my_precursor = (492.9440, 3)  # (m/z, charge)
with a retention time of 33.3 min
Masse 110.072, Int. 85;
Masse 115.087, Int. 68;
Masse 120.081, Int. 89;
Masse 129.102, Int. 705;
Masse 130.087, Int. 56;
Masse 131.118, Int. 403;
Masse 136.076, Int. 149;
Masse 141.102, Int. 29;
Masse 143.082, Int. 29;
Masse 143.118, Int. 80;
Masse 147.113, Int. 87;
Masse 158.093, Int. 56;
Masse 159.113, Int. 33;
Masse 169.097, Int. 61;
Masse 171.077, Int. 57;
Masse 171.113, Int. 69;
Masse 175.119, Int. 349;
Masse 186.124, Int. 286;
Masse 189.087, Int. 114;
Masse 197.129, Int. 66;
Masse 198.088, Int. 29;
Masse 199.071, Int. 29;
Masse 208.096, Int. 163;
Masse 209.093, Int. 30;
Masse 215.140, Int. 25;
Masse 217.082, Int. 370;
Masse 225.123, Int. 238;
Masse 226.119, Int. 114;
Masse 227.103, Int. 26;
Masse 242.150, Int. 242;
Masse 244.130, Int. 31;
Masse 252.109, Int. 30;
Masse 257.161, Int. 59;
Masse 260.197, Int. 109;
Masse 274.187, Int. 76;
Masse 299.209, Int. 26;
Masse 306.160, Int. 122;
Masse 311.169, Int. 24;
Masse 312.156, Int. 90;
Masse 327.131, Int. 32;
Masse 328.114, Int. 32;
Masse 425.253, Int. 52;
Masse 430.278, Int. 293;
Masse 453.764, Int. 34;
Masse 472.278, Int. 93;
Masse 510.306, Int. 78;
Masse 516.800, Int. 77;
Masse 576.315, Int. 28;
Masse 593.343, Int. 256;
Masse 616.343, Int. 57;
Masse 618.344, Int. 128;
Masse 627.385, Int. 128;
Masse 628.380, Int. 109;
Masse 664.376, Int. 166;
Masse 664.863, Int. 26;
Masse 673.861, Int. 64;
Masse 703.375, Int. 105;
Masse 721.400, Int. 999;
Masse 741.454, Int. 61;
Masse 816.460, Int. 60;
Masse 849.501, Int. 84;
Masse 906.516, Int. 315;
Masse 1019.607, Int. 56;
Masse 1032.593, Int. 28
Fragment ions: 136.08: immonium Y; 143.12: internal IG-CO; 158.09: y1-NH3+; 171.11: internal IG; 175.12: y1+; 186.12: internal GK; 189.09: internal SE-CO; 199.07: internal SE-H2O; 217.08: internal SE; 225.12: b2-NH3+; 242.15: b2+; 257.16: y2-NH3+; 274.19: y2+; 299.21: internal IGK; 311.17: b3-H2O+; 312.16: b3-NH3+; 425.25: y8++; 430.28: y4+; 453.76: y9++; 510.31: y10++; 576.32: y5-NH3+; 593.34: y5+; 618.34: y12++; 664.38: y6+; 673.86: y13-NH3++; 721.40: y7+; 849.50: y8+; 906.52: y9+; 1019.61: y10+
Hits:
#1 LQSEIGKGAYGVVR - confident
Mods: none
Chemical formula: C65H109N19O20
Precursor mass error: +0.4 ppm
Intensity explained: 60%
Bonds covered: 10 of 13
From protein: Calcium/calmodulin-dependent protein kinase kinase 1 (CAMKK1, Q8N5S9)
Species: Homo sapiens
Observed mass: 1475.810 Da
Residues the ladder does not order: L1-Q2, S3-E4, G11-V12

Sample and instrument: The sample was taken from Homo sapiens. Protease: trypsin. Fragmentation by HCD.